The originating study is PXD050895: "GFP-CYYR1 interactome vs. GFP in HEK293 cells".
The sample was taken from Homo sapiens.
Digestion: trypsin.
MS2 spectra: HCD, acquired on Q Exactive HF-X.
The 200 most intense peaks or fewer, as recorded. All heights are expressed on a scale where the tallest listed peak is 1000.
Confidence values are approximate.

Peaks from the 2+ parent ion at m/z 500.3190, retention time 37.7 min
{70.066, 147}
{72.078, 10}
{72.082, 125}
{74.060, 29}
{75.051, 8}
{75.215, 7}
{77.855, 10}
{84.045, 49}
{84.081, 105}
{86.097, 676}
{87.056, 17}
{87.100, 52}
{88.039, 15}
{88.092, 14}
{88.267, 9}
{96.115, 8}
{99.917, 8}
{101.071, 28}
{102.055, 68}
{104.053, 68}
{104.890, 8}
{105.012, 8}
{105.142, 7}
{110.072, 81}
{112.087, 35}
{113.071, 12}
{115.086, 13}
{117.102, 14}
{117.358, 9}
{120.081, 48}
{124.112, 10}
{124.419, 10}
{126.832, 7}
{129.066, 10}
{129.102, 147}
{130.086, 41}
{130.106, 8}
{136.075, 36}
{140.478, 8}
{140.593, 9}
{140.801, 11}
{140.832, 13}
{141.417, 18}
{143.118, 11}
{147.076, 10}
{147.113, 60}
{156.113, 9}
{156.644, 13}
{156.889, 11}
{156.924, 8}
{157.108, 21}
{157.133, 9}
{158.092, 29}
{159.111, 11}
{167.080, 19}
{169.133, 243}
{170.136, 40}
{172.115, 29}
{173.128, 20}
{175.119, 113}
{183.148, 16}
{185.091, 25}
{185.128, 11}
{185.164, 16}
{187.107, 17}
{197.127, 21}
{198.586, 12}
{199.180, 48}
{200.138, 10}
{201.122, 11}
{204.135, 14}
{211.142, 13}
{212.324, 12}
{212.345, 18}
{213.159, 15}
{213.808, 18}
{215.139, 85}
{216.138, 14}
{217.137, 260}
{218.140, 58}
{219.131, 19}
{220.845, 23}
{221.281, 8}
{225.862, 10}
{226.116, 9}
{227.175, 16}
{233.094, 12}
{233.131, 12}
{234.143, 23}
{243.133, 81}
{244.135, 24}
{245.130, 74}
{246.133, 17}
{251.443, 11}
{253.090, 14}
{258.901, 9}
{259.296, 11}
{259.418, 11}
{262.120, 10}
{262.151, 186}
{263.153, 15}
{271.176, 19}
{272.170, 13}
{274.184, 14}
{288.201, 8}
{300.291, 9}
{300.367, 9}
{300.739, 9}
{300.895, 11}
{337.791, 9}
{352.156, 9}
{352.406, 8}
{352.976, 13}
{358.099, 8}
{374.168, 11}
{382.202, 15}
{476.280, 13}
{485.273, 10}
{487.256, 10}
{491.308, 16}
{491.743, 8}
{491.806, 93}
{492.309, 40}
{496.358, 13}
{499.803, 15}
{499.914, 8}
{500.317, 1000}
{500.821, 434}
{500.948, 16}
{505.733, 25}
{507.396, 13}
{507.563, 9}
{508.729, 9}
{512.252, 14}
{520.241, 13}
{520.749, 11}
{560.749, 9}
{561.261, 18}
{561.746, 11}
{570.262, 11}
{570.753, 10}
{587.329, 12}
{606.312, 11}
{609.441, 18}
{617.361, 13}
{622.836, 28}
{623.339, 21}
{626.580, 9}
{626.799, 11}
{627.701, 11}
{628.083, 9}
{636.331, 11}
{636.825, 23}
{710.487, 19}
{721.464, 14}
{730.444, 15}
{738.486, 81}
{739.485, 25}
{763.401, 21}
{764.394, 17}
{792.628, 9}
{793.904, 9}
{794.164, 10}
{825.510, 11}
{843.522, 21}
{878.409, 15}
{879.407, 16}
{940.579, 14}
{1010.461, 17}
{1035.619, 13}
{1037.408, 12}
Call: RLILIESR
Est. probability: 99%
Runners-up: n/a
Modified residues: none | Calculated mass: 998.6237 Da | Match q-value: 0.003 | Observed mass: 998.623 Da | Order not fixed by the main ion series: none
Annotated peaks:
84.045  immonium E-H2O
86.097  immonium L/I
87.100  immonium L/I isotope
102.055  immonium E
112.087  immonium R-NH3
157.108  y(1)-H2O
158.092  y(1)-NH3
175.119  y(1)
262.151  y(2)
263.153  y(2) isotope
374.168  y(3)-NH3
491.308  p-H2O²⁺
491.806  p-NH3²⁺
492.309  p-NH3²⁺ isotope
496.358  b(4)
500.317  p²⁺
500.821  p²⁺ isotope
609.441  b(5)
617.361  y(5)
710.487  a(6)
721.464  b(6)-NH3
730.444  y(6)
738.486  b(6)
739.485  b(6) isotope
825.510  b(7)
843.522  y(7)